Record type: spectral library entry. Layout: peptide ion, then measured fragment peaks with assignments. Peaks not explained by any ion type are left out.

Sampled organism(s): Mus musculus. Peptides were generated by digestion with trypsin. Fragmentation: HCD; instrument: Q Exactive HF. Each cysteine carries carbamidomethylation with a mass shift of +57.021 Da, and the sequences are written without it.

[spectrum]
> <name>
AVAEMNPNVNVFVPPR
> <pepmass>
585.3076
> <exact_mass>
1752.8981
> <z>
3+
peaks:
(120.081,53) = imm(F)
(143.118,78) = a2
(171.112,48) = b2
(175.118,36) = y1
(185.115,11) = y3^2+
(242.149,54) = b3
(272.170,11) = y2
(311.171,13) = PNV internal
(351.210,9) = y3-H2O
(352.197,21) = y3-NH3
(369.223,100) = y3
(371.190,10) = b4
(425.211,15) = NPNV internal
(446.169,6) = AEMN internal
(468.292,40) = y4
(524.278,6) = PNVNV internal
(615.361,80) = y5
(616.268,8) = b6
(714.434,18) = y6
(827.365,6) = b8
(828.480,29) = y7
(1121.599,6) = y10-NH3
(1138.629,11) = y10
Conf.: almost certain